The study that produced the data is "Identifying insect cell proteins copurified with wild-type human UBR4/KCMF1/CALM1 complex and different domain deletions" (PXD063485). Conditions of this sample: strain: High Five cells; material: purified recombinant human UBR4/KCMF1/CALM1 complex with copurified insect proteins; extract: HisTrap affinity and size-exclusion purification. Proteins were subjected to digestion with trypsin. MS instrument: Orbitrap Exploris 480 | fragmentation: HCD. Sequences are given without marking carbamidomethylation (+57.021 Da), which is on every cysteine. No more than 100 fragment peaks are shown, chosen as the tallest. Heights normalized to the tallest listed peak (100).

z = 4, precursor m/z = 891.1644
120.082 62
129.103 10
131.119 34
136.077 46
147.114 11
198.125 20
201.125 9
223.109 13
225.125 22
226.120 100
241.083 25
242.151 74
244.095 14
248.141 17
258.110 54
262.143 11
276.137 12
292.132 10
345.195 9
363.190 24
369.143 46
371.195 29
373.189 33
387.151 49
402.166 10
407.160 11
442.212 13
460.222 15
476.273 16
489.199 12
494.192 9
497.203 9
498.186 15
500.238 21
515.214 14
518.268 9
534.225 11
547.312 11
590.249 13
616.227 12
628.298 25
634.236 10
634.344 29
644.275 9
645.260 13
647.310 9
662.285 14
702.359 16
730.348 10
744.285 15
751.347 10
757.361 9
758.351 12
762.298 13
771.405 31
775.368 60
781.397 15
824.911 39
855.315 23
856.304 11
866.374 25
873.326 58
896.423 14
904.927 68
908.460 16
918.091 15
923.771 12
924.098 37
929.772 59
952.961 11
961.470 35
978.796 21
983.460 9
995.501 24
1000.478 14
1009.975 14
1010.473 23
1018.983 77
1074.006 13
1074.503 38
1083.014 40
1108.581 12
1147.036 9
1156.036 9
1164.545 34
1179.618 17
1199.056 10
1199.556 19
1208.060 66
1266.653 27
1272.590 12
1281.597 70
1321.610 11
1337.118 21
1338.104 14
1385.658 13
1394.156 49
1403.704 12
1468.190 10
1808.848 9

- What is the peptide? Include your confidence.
  IQEEQFPQFSYQDICSSAHSALSHHSALTDK
How sure: 99%

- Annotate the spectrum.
  147.114 [y1]; 262.143 [y2]; 363.190 [y3]; 476.273 [y4]; 547.312 [y5]; 634.344 [y6]; 771.405 [y7]; 908.460 [y8]; 995.501 [y9]; 1108.581 [y10]; 1179.618 [y11]; 1266.653 [y12]; 1403.704 [y13]; 702.359 [y13++]; 781.397 [y15++]; 824.911 [y16++]; 1808.848 [y17]; 904.927 [y17++]; 961.470 [y18++]; 1018.983 [y19++]; 1083.014 [y20++]; 1164.545 [y21++]; 1208.060 [y22++]; 1281.597 [y23++]; 1394.156 [y25++]; 929.772 [y25+++]; 978.796 [y26+++]; 242.151 [b2]; 371.195 [b3]; 500.238 [b4]; 628.298 [b5]; 775.368 [b6]; 1000.478 [b8]; 129.103 [y1-H2O]; 952.961 [y18-NH3++]; 1009.975 [y19-H2O++]; 1010.473 [y19-NH3++]; 1074.006 [y20-H2O++]; 1074.503 [y20-NH3++]; 1156.036 [y21-NH3++]; 1199.056 [y22-H2O++]; 1199.556 [y22-NH3++]; 1272.590 [y23-H2O++]; 1337.118 [y24-NH3++]; 225.125 [b2-NH3]; 757.361 [b6-H2O]; 983.460 [b8-NH3]; 198.125 [internal PQ-CO]; 201.125 [internal LS]; 226.120 [internal PQ]; 244.095 [internal QD]; 248.141 [internal QF-CO]; 258.110 [internal QE]; 276.137 [internal QF]; 292.132 [internal YQ]; 369.143 [internal QEE-H2O]; 373.189 [internal QFP]; 387.151 [internal QEE]; 407.160 [internal YQD]; 460.222 [internal PQFS]; 494.192 [internal SYQD]; 515.214 [internal QEEQ]; 534.225 [internal EEQF]; 751.347 [internal PQFSYQ]; 120.082 [imm. F]; 136.077 [imm. Y]

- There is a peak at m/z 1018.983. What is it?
  It is y19++ at m/z 1018.983: the last 19 residues (DICSSAHSALSHHSALTDK), charge 2+.